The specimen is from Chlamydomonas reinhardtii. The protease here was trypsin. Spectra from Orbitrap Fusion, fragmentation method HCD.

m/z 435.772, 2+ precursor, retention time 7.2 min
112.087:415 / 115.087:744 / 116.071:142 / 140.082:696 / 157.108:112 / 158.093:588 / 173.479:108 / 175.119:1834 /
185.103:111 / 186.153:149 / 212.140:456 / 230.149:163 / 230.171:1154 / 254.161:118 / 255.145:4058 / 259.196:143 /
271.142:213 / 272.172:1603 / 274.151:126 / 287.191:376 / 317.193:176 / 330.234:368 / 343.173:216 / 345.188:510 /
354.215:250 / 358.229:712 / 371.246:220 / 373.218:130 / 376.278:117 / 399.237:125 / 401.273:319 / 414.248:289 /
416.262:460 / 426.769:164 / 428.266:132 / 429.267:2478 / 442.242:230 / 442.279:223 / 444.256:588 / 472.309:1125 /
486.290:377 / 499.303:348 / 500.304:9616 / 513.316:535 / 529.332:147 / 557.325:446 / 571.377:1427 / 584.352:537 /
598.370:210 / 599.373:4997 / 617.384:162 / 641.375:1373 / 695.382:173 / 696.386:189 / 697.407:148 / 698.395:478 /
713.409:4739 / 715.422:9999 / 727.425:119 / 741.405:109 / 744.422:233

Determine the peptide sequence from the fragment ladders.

For the precursor at m/z 435.772 in charge state 2+, the neutral mass is 869.529 Da.

y ions, from the C-terminus, starting at water plus a proton (19.018):
y1 175.119: +156.101 = R
y2 272.172: +97.053 = P
y4 442.279: +170.107 = a gap that could be A + V, or G + L/I
y5 513.316: +71.037 = A
y6 584.352: +71.036 = A
Gap between the last y ion and the whole peptide (MH+): 286.18 = G with the terminal +229.16

b ladder, starting at 1.007 for a proton, read from the N-terminus:
b1 287.191: +286.184 = G with the terminal +229.16
b2 358.229: +71.038 = A
b3 429.267: +71.038 = A
b4 500.304: +71.037 = A
b5 599.373: +99.069 = V
The gap from the last b ion to the whole peptide (MH+, less water) is 253.15, which corresponds to a gap that could be P + R

Match = (+229.16)-GAAAVPR, mass (calc.) = 869.529 Da.

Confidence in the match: 0.99
Annotation: 112.09 -> imm(R-NH3); 157.11 -> y1-H2O; 158.09 -> y1-NH3; 175.12 -> y1; 230.17 -> cleaved tag; 254.16 -> y2-H2O; 255.15 -> y2-NH3; 259.20 -> a1; 272.17 -> y2; 287.19 -> b1; 330.23 -> a2; 354.22 -> y3-NH3; 358.23 -> b2; 401.27 -> a3; 426.77 -> parent-H2O++; 429.27 -> b3; 442.28 -> y4; 472.31 -> a4; 500.30 -> b4; 513.32 -> y5; 571.38 -> a5; 584.35 -> y6; 599.37 -> b5